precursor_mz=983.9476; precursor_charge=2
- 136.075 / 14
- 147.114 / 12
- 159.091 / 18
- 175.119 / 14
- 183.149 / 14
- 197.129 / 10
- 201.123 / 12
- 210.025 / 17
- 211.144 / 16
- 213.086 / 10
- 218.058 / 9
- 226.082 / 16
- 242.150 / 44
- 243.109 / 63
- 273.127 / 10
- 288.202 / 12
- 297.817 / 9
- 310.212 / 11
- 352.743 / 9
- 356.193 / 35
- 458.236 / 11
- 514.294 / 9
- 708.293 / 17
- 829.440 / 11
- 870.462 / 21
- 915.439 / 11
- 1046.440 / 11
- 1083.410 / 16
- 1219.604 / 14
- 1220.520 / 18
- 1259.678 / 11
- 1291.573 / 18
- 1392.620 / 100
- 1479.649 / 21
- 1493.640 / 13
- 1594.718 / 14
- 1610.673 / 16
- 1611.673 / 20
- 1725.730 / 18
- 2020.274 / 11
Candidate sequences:
* IQMTTPLVEMDGDEMTR [90%]
Mods: none; Molecular formula: C80H135N21O30S3; Precursor error: -2.0 ppm; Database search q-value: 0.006; Stretches of unproven order: I1-Q2, P6-V8, E9-D11, G12-T16
Matched peaks:
- 136.075 / 14 (?)
- 147.114 / 12 (?)
- 159.091 / 18 (?)
- 175.119 / 14 (y1)
- 183.149 / 14 (?)
- 197.129 / 10 (?)
- 201.123 / 12 (?)
- 210.025 / 17 (?)
- 211.144 / 16 (?)
- 213.086 / 10 (?)
- 218.058 / 9 (?)
- 226.082 / 16 (?)
- 242.150 / 44 (b2)
- 243.109 / 63 (?)
- 273.127 / 10 (?)
- 288.202 / 12 (?)
- 297.817 / 9 (?)
- 310.212 / 11 (int PLV)
- 352.743 / 9 (?)
- 356.193 / 35 (?)
- 458.236 / 11 (?)
- 514.294 / 9 (?)
- 708.293 / 17 (y6)
- 829.440 / 11 (?)
- 870.462 / 21 (?)
- 915.439 / 11 (?)
- 1046.440 / 11 (?)
- 1083.410 / 16 (y9)
- 1219.604 / 14 (?)
- 1220.520 / 18 (?)
- 1259.678 / 11 (?)
- 1291.573 / 18 (?)
- 1392.620 / 100 (y12)
- 1479.649 / 21 (?)
- 1493.640 / 13 (y13)
- 1594.718 / 14 (y14)
- 1610.673 / 16 (?)
- 1611.673 / 20 (?)
- 1725.730 / 18 (y15)
- 2020.274 / 11 (?)

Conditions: Enzyme used for proteolysis: trypsin. Acquisition instrument: Q Exactive HF.